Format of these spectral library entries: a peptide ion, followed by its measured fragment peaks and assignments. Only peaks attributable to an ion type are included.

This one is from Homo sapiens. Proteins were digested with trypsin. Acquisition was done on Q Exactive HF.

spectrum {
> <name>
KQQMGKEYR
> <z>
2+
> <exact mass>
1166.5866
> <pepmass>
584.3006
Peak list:
1039.488: 352 y8
911.436: 1000 y7
783.383: 308 y6
511.744: 270 y8-NH3^2
338.181: 322 y2
175.119: 206 y1
}
How sure: confident, 99%

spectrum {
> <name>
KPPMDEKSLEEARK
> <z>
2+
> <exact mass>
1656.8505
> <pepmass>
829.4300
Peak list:
1432.717: 280 y12
1089.582: 65 y9
960.551: 25 y8
832.454: 75 y7
820.427: 143 p-H2O^2
765.386: 1000 y13^2
756.380: 97 b13^2
716.862: 227 y12^2
569.273: 29 b5
503.294: 28 y4
441.179: 36 PPMD internal
374.252: 86 y3
344.126: 18 PMD internal
226.156: 104 b2
208.144: 32 b2-H2O
129.103: 170 y1-H2O
}
How sure: confident, 99%

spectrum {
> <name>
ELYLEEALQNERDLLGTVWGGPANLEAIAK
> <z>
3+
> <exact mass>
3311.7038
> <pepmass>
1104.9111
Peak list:
1483.788: 119 y15
1226.654: 1000 y12
1040.576: 931 y11
983.551: 493 y10
926.530: 356 y9
848.406: 201 b7
802.385: 364 b13^2
777.374: 122 b6
758.444: 120 y7
648.322: 117 b5
644.401: 110 y6
630.312: 112 b5-H2O
613.829: 115 y12^2
535.241: 104 YLEE internal
531.315: 167 y5
519.280: 119 b4
501.274: 122 b4-H2O
443.215: 106 LEEA internal
406.198: 537 b3
402.272: 271 y4
388.186: 207 b3-H2O
372.176: 163 LEE internal
277.155: 148 LY internal
249.161: 152 LY-CO internal
243.134: 658 b2
218.150: 340 y2
215.139: 333 a2
159.092: 316 imm W
147.113: 175 y1
136.076: 534 imm Y
129.103: 108 y1-H2O
}
How sure: confident, 99%